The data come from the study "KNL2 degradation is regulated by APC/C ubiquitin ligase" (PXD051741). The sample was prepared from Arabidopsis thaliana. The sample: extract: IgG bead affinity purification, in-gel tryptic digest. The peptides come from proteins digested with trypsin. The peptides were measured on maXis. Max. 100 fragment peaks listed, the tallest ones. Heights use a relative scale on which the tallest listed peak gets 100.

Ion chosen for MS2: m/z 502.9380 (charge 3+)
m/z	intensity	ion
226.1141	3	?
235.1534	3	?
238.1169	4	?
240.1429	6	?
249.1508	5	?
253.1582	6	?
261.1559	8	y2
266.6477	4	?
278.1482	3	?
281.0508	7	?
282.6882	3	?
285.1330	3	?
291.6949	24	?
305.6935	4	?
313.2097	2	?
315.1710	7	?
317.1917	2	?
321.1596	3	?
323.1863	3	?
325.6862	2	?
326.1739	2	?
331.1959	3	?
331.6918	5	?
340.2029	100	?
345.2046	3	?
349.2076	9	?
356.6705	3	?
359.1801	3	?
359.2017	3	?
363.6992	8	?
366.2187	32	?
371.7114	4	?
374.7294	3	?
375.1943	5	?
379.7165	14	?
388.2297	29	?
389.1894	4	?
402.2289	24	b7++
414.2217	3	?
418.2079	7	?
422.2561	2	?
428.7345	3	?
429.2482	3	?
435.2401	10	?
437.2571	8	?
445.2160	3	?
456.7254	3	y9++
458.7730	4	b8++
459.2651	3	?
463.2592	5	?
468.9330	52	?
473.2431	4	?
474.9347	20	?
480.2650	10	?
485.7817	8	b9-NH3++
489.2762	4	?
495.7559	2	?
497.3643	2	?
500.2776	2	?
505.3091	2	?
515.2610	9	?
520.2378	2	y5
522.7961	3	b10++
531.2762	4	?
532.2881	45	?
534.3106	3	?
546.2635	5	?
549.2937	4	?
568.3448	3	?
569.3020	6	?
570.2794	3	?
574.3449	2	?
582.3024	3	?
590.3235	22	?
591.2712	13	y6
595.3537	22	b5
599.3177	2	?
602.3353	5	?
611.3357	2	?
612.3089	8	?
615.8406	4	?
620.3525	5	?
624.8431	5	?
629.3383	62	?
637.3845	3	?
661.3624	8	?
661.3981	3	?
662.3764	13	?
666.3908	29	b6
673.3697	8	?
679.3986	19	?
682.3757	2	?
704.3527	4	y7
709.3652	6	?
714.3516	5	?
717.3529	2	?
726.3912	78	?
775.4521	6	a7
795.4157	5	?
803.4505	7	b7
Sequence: LRPLDAHLAGSDNK
Estimated confidence: 90%
Elemental formula: C64H107N21O21
Mass error: -1.9 ppm
Share of listed intensity explained: 14%
Backbone bonds with an ion: 7 of 13
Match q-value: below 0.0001
Observed mass: 1505.792 Da
Stretches of unproven order: L1-D5, S11-D12, N13-K14